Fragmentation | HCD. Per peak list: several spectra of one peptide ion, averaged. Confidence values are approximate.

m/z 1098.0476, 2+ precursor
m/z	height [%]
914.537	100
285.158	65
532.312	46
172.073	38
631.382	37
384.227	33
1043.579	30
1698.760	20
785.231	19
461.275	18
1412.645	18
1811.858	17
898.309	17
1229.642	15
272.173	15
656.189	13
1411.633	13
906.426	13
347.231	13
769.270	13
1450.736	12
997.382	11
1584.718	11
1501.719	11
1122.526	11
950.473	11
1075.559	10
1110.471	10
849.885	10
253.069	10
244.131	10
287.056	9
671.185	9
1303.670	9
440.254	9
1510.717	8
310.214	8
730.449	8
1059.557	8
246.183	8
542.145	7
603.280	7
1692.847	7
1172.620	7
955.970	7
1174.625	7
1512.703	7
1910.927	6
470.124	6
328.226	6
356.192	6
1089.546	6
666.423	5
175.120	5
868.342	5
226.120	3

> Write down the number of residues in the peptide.
Its length is 19 residues.

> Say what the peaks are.
b2 = 172.073 | y1 = 175.120 | y2 = 272.173 | b3 = 285.158 | b4 = 356.192 | y16 2+ = 955.970 | y9 = 1075.559 | prec-NH3 2+ = 1089.546 | y10 = 1174.625 | y11 = 1303.670 | y12 = 1450.736 | y14 = 1692.847 | y16 = 1910.927

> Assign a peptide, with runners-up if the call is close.
NGLAFNQFEVFNDELGKPR
Confidence: near certain
Alternative assignments: none found